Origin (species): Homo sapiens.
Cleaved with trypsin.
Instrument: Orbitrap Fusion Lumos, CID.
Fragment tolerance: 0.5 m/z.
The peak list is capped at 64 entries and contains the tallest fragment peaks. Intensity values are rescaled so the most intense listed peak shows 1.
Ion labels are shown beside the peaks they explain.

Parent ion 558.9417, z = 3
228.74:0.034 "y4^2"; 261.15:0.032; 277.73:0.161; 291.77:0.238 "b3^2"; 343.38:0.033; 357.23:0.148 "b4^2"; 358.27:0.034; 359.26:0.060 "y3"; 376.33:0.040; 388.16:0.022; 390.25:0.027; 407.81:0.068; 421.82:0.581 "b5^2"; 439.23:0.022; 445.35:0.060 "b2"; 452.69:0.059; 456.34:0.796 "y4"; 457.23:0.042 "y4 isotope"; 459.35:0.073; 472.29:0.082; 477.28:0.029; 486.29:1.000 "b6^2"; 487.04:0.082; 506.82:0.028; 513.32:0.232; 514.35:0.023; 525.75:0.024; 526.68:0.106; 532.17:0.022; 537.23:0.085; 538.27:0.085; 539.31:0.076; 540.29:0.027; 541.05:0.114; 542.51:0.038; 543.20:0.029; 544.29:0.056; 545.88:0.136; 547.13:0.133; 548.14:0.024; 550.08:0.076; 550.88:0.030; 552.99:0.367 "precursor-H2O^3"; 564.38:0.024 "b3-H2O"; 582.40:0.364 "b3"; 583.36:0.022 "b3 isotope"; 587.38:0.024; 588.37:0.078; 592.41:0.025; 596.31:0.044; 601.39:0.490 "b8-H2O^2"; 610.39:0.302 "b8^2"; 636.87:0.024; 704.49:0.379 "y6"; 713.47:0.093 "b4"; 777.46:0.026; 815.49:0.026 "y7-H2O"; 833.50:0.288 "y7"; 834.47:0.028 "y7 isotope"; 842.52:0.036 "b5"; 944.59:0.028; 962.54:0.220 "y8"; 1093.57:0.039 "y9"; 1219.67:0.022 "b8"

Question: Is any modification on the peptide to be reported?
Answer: The answer is yes: a TMT 6/10/11-plex tag on the N-terminus.

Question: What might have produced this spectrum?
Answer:
1) (tmt)-QSHMEEFTPPSR (99%)

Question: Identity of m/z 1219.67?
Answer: m/z 1219.67 is assigned as b8, that is, the first 8 residues (QSHMEEFT), charge 1+.